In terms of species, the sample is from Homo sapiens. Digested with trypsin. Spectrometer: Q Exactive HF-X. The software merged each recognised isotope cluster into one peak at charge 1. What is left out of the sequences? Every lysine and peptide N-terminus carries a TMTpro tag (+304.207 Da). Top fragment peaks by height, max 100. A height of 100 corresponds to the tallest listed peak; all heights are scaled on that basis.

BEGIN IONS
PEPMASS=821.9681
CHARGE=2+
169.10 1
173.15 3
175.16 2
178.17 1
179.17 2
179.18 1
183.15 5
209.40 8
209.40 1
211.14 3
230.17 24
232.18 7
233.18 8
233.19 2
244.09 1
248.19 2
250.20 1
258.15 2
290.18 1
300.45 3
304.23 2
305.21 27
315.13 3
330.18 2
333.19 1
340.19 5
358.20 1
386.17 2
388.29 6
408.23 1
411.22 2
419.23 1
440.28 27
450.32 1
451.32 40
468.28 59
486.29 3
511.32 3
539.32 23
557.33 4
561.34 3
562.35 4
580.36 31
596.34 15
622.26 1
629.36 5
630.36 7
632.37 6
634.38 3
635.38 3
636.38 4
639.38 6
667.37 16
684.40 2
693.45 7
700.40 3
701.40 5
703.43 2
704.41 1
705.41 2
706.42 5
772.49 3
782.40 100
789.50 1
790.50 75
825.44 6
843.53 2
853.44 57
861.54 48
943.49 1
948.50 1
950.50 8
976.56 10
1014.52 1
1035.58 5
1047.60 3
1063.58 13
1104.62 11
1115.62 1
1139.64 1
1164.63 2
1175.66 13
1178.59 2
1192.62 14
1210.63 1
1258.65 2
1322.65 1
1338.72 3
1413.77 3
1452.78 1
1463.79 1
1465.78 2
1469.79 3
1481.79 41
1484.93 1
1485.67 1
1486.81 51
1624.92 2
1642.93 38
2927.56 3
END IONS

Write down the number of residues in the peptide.
Residues: 10.

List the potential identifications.
#1 YAGADAPIEK [0.99]

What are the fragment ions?
169.10 -> int AP, 183.15 -> int PI-CO, 211.14 -> int PI, 244.09 -> int GAD, 305.21 -> cleaved tag, 315.13 -> int AGAD, 340.19 -> int PIE, 411.22 -> int APIE, 440.28 -> a1, 451.32 -> y1, 468.28 -> b1, 511.32 -> a2, 539.32 -> b2, 562.35 -> y2-H2O, 580.36 -> y2, 596.34 -> b3, 639.38 -> a4, 667.37 -> b4, 693.45 -> y3, 772.49 -> y4-H2O, 782.40 -> b5, 790.50 -> y4, 825.44 -> a6, 843.53 -> y5-H2O, 853.44 -> b6, 861.54 -> y5, 950.50 -> b7, 976.56 -> y6, 1035.58 -> a8, 1047.60 -> y7, 1063.58 -> b8, 1104.62 -> y8, 1164.63 -> a9, 1175.66 -> y9, 1192.62 -> b9, 1642.93 -> precursor

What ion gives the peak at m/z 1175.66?
The peak at m/z 1175.66 is the ion y9, which here means the last 9 residues (AGADAPIEK), charge 1+.

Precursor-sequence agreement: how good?
The calculated m/z comes out at 821.9684, for an error of -0.4 ppm.

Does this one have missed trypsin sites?
No, none.